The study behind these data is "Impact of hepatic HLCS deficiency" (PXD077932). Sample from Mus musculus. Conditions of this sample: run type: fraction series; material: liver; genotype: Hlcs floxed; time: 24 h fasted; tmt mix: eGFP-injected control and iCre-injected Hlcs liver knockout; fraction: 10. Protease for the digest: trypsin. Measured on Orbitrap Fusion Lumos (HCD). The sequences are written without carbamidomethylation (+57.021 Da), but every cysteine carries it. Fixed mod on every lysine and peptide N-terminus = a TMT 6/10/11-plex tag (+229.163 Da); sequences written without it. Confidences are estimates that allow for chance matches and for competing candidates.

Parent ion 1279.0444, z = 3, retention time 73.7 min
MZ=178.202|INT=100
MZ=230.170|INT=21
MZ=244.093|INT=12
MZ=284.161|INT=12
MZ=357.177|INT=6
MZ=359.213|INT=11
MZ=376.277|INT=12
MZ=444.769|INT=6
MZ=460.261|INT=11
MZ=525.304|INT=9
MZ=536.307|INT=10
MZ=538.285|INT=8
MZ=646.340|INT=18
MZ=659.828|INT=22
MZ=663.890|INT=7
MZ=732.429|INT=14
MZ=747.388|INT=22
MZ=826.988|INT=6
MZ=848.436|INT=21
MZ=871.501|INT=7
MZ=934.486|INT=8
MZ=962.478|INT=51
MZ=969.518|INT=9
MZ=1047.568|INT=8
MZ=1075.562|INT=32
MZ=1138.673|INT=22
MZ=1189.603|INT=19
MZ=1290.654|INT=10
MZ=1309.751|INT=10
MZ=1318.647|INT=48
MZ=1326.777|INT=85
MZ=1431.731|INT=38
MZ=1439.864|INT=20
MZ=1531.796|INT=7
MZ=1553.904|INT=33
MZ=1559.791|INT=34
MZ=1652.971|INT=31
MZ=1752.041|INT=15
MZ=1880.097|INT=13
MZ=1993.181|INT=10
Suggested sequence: ETWTTNINEIQPSVLQVVNLPIVERPVCK
Chance of being right: 99%
Modifications: only the fixed ones; Calculated mass: 3834.1119 Da; Precursor mass error: -0.1 ppm; Share of listed intensity explained: 83%; Bonds covered: 22 of 28; Species: Mus musculus; Observed mass: 3834.111 Da; Stretches of unproven order: P12-V14, P21-E24, P26-V27
Interpreted peaks: 230.170 whole tag, 244.093 NE internal, 284.161 PSV internal, 357.177 INE internal, 359.213 b1, 376.277 y1, 444.769 y5(2+), 460.261 b2, 525.304 PSVLQ internal, 536.307 y2, 646.340 b3, 663.890 y9(2+), 732.429 y4, 747.388 b4, 826.988 y12(2+), 848.436 b5, 871.501 y5-17, 934.486 a6, 962.478 b6, 1047.568 a7, 1075.562 b7, 1138.673 y18(2+), 1189.603 b8, 1290.654 a9, 1309.751 y9-17, 1318.647 b9, 1326.777 y9, 1431.731 b10, 1439.864 y10, 1531.796 a11, 1553.904 y11, 1559.791 b11, 1652.971 y12, 1752.041 y13, 1880.097 y14, 1993.181 y15